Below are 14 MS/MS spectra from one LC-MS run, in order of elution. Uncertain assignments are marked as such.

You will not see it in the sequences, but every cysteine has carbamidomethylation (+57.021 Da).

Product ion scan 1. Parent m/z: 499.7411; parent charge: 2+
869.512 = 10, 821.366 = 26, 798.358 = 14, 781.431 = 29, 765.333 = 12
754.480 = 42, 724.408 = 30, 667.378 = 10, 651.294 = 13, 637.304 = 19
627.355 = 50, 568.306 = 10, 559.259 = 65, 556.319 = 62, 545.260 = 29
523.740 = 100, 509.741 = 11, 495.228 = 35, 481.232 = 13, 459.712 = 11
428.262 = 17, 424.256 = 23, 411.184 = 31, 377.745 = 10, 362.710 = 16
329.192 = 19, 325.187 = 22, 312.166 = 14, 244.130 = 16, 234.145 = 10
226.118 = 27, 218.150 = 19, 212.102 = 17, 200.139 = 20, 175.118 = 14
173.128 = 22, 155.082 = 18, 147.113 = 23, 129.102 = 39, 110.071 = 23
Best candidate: SLLEGQDSK plus a sodium ion in place of a proton (+21.982 Da), site not determined
How sure: tentative, 40%
Could also be: M[Oxidation]SHPSPQAK (speculative, 15%)
More than one sequence is compatible with the scan.
Fragment assignments for the first candidate: 129.102 [y1-H2O], 147.113 [y1], 173.128 [a2], 798.358 [y7], 765.333 [b7], 234.145 [y2]

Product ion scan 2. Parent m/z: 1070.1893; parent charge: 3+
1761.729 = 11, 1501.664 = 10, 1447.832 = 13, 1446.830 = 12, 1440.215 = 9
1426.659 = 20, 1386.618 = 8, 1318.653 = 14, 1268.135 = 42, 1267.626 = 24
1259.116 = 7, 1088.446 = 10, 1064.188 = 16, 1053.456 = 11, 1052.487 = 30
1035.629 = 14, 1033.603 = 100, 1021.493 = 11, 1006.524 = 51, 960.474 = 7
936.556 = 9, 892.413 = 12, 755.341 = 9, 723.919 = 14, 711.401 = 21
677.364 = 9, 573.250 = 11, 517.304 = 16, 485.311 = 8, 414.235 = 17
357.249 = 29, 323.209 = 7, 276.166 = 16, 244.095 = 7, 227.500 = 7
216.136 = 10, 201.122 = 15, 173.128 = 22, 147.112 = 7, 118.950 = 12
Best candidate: SLENETPNKEEDCQSPTSKPPKPEQPLK with an M+1 precursor
How sure: fair, 75%
Could also be: SLENETPN[Deamidated]KEEDCQSPTSKPPKPEQPLK (speculative, 10%); SLENETPNKEEDCQ[Deamidated]SPTSKPPKPEQPLK (speculative, 5%)
Organism: Bos taurus
Fragment assignments for the first candidate: 1033.603 [y9], 1268.135 [y22++ M+1], 357.249 [y3], 1267.626 [y22++], 173.128 [a2], 711.401 [y6], 414.235 [internal PTSK], 517.304 [y9++], 1064.188 [parent-NH3+++], 201.122 [b2], 723.919 [y13++], 1447.832 [y13 M+1], 1446.830 [y13], 573.250 [b5], 1761.729 [b15], 216.136 [internal SK], 677.364 [internal PPKPEQ], 936.556 [y8], 1386.618 [b12], 485.311 [y4], 960.474 [y17-NH3++], 244.095 [internal EN], 1259.116 [y22-NH3++], 323.209 [internal KPP], 147.112 [y1]

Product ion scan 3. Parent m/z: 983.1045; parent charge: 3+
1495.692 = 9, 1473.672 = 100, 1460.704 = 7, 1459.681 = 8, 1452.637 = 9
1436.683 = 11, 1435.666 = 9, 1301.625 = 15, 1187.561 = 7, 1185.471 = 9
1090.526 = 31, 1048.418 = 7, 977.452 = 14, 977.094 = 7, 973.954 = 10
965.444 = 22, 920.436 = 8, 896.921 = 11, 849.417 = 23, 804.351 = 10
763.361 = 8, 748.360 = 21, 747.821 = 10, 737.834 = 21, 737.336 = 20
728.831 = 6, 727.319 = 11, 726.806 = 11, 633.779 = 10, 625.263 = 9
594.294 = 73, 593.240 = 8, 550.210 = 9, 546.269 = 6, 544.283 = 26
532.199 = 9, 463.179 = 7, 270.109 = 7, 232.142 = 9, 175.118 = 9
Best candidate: FPDREENPGHSVEPAVHEN[Deamidated]GEDAAEGR with an M+1 precursor
How sure: fair, 65%
Fragment assignments: 633.779 [b11++], 747.821 [b13++], 804.351 [y8], 1452.637 [y14], 625.263 [b11-NH3++], 232.142 [y2], 1185.471 [y11], 175.118 [y1], 593.240 [y11++], 977.094 [parent-NH3+++], 1048.418 [y10]

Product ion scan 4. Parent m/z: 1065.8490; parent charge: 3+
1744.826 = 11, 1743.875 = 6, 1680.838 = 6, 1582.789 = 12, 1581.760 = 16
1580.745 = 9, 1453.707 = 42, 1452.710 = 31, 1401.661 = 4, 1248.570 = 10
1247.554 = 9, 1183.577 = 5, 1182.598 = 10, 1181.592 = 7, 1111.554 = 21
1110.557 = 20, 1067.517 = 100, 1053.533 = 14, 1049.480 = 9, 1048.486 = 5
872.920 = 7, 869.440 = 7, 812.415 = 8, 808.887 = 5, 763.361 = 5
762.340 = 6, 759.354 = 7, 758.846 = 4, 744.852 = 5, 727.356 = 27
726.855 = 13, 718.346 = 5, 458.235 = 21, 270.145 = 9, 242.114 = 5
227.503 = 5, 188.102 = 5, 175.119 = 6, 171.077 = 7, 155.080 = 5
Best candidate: GPSGPPGPDGNKGEP[Oxidation]GVVGAP[Oxidation]GTAGPSGPSGLPGER
How sure: speculative, 35%
Fragment assignments: 1453.707 [y16 M+1], 1452.710 [y16], 458.235 [y4], 1111.554 [y12 M+1], 1110.557 [y12], 1581.760 [y18 M+1], 1053.533 [y11], 726.855 [y16++], 1247.554 [b14], 1580.745 [y18], 270.145 [internal P[Oxidation]GV], 812.415 [y8], 1181.592 [y13], 869.440 [y9], 759.354 [b17++ M+1], 762.340 [b9], 175.119 [y1], 1183.577 [b28-H2O++], 155.080 [b2], 718.346 [y16-NH3++], 242.114 [b3], 758.846 [b17++]

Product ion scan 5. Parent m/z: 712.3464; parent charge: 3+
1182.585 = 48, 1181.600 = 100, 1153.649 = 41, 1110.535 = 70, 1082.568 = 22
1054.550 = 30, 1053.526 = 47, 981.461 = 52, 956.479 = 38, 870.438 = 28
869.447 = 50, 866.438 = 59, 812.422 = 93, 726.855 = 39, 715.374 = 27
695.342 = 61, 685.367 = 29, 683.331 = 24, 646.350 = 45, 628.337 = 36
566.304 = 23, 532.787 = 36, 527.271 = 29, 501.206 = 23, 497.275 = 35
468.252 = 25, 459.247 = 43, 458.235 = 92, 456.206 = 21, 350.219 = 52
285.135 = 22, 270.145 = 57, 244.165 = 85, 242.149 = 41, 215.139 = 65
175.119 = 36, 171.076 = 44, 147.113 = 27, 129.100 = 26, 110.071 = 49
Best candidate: GEP[Oxidation]GVVGAP[Oxidation]GTAGPSGPSGLPGER
How sure: fair, 70%
Fragment assignments: 1181.600 [y13], 812.422 [y8], 458.235 [y4], 1110.535 [y12], 270.145 [internal P[Oxidation]GV], 869.447 [y9], 1053.526 [y11], 726.855 [y16++], 956.479 [y10], 175.119 [y1], 628.337 [y6], 527.271 [y11++], 715.374 [y7], 683.331 [b8], 456.206 [b5]

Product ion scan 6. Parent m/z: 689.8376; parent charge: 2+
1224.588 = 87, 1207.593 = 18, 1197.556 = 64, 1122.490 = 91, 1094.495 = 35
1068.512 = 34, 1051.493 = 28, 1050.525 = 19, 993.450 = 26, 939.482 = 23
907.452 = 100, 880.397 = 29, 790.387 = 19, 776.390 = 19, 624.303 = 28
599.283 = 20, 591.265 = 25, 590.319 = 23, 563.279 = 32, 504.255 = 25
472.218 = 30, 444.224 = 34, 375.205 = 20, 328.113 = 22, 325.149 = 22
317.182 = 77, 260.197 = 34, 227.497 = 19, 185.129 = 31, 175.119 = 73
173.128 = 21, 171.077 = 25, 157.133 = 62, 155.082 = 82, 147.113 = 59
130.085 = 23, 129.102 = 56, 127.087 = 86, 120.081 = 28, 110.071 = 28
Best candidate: GPP[Oxidation]GFP[Oxidation]GISGYP[Oxidation]GK
How sure: tentative, 40%
Fragment assignments: 907.452 [y9], 1224.588 [y12], 127.087 [a2], 155.082 [b2], 317.182 [y3], 147.113 [y1], 129.102 [y1-H2O], 444.224 [a5], 472.218 [b5], 120.081 [imm. F], 624.303 [y6], 171.077 [internal P[Oxidation]G], 130.085 [y1-NH3], 325.149 [b4], 776.390 [y8-H2O]

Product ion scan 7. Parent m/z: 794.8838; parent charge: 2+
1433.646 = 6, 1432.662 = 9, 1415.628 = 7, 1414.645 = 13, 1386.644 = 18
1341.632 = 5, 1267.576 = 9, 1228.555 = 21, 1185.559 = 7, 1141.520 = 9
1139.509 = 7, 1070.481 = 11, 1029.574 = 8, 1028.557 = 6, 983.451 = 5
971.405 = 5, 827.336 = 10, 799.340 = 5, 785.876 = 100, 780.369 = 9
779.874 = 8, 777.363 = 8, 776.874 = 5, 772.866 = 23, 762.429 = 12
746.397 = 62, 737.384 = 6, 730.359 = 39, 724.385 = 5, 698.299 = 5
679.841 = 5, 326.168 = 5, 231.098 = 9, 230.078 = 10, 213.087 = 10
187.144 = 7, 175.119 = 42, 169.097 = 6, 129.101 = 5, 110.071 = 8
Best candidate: unidentified

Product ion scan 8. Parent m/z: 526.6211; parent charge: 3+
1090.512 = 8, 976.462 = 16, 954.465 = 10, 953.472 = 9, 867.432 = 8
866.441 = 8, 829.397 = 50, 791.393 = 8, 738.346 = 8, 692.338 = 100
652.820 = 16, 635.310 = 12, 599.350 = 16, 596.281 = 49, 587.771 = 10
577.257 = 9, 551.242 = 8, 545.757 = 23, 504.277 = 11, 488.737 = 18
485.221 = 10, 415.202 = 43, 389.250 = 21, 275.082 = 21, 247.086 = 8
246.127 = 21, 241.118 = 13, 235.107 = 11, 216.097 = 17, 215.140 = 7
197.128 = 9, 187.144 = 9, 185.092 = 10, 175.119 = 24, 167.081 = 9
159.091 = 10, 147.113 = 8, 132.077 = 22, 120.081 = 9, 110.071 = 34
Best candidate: unidentified

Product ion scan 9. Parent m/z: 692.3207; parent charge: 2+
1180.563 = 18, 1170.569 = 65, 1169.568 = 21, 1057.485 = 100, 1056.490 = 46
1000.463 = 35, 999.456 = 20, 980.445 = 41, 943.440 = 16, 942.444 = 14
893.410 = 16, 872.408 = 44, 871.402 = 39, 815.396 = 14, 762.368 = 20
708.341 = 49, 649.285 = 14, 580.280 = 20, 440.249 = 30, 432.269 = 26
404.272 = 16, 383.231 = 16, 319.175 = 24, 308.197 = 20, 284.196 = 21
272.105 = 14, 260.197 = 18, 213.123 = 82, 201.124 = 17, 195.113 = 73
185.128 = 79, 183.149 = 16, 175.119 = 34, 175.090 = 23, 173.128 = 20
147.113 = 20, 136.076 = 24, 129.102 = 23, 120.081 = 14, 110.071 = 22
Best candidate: AMSLSMLNTDGSR with an M+1 precursor
How sure: firm, 99%
Modified residues: none
Monoisotopic mass: 1381.6330 Da
Organism: Bos taurus
Order not fixed by the main ion series: A1-M2, S3-L4, N8-D10, G11-S12
Fragment assignments: 980.445 [y9], 175.119 [y1], 319.175 [y3], 175.090 [a2], 762.368 [y7], 1180.563 [y11], 893.410 [y8], 272.105 [b3-H2O], 649.285 [y6]

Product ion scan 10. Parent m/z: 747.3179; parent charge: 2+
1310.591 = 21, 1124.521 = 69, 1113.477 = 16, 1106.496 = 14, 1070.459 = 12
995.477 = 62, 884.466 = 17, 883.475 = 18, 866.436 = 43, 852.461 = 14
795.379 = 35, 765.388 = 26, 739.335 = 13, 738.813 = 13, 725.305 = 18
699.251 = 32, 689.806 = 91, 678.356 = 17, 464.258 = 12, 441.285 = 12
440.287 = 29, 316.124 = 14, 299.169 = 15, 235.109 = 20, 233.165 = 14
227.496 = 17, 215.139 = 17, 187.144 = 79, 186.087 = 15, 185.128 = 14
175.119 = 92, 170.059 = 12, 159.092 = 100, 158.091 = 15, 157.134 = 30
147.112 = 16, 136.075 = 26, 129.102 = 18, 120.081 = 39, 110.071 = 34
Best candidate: none found

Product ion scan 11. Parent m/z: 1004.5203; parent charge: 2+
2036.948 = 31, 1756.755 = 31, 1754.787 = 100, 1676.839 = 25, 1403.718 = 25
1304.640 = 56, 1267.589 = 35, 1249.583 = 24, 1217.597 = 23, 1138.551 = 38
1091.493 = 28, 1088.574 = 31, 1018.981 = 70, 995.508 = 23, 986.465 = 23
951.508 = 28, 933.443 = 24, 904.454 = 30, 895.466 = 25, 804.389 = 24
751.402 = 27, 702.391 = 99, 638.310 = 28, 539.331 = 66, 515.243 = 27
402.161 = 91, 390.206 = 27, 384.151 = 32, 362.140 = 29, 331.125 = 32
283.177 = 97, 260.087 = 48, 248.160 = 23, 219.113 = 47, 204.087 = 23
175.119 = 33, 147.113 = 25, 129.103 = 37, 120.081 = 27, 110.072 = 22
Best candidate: FAIGSQVSEHSIIQDFTK with an M+1 precursor
How sure: firm, 98%
Modified residues: none
Monoisotopic mass: 2006.0109 Da
Organism: Bos taurus
Order not fixed by the main ion series: F1-A2, I3-Q6, S11-I12, Q14-F16
Fragment assignments: 1304.640 [y11], 219.113 [b2], 129.103 [y1-H2O], 1088.574 [y9], 951.508 [y8], 638.310 [y5], 120.081 [imm. F], 751.402 [y6], 1403.718 [y12], 147.113 [y1], 1217.597 [y10], 248.160 [y2], 995.508 [parent-NH3++], 110.072 [imm. H]

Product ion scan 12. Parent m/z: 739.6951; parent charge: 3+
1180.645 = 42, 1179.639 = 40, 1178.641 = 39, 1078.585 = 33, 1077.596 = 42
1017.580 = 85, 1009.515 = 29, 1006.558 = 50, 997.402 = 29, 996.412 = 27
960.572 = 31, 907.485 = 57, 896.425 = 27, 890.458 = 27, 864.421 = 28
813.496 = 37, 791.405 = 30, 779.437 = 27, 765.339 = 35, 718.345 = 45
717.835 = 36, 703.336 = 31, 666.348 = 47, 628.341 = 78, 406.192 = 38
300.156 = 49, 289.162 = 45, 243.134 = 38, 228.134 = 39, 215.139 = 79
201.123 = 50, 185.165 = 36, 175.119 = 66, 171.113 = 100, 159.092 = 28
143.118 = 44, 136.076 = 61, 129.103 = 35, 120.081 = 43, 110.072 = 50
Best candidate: INASMN[Deamidated]GHLPFAVVGSMDEVK
How sure: tentative, 40%
Could also be: IN[Deamidated]ASMNGHLPFAVVGSMDEVK (speculative, 5%)
Too few site-determining ions to place the modification firmly.
Fragment assignments for the first candidate: 110.072 [imm. H], 718.345 [b14-NH3++], 120.081 [imm. F], 228.134 [b2], 765.339 [y7], 129.103 [y1-H2O], 864.421 [y8]

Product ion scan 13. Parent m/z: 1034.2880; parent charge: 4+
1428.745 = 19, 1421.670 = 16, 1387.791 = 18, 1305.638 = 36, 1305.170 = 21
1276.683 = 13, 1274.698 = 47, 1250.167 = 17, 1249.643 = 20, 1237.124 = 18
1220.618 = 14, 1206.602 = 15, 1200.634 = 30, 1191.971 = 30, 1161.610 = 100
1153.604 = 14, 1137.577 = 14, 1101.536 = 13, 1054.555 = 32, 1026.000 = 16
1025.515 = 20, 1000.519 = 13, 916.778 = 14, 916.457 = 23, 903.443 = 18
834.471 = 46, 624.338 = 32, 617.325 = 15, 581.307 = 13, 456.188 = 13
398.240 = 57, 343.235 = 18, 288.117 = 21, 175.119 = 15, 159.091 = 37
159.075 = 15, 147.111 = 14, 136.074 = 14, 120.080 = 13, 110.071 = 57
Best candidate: DATWSPLNHSLLTTVGWDHQVIHHILPTEPLPEPGPK with an M+1 precursor
How sure: tentative, 55%
Could also be: DATWSPLNHSLLTTVGWDHQ[Deamidated]VIHHILPTEPLPEPGPK (speculative, 20%); DATWSPLN[Deamidated]HSLLTTVGWDHQVIHHILPTEPLPEPGPK (speculative, 10%)
Organism: Bos taurus
Fragment assignments for the first candidate: 1161.610 [y11], 110.071 [imm. H], 398.240 [y4], 1274.698 [y12], 834.471 [y8], 159.091 [imm. W], 624.338 [y6], 288.117 [b3], 1305.170 [b23++], 1387.791 [y13], 159.075 [a2], 1220.618 [y21++], 147.111 [y1], 581.307 [y11++], 456.188 [b4-H2O]

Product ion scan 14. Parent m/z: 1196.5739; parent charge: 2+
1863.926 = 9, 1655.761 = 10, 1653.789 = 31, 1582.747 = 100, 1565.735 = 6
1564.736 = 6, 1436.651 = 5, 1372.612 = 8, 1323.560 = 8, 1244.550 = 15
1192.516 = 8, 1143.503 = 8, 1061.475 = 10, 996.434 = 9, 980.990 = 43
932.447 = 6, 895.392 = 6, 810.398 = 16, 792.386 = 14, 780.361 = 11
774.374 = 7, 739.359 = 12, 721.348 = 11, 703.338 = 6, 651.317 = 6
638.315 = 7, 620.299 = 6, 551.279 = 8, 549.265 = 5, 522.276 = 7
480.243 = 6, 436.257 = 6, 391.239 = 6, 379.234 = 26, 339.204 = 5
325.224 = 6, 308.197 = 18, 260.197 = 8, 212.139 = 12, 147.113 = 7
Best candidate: ATSN[Deamidated]GPPLAPLQTFTDEEMMIK
How sure: good, 90%
Modified residues: deamidation on N4
Monoisotopic mass: 2391.1338 Da
Organism: Bos taurus
Order not fixed by the main ion series: A1-G5, P7-L8, P10-L11
Fragment assignments: 1582.747 [y13], 980.990 [y17++], 1653.789 [y14], 379.234 [internal PPLA], 308.197 [internal PPL], 810.398 [b9], 1244.550 [y10], 792.386 [b9-H2O], 739.359 [b8], 721.348 [b8-H2O], 780.361 [y6], 1863.926 [y16], 996.434 [y8], 260.197 [y2], 1143.503 [y9], 1372.612 [y11], 522.276 [y4], 147.113 [y1], 1565.735 [y13-NH3], 391.239 [y3], 1564.736 [y13-H2O], 651.317 [y5], 895.392 [y7], 339.204 [internal PLQ]

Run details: The sample originates from Bos taurus. Conditions of this sample: strain: Holstein; material: rumen epithelium. The enzyme used for digestion was trypsin. Note that the data were acquired on Q Exactive HF with HCD fragmentation.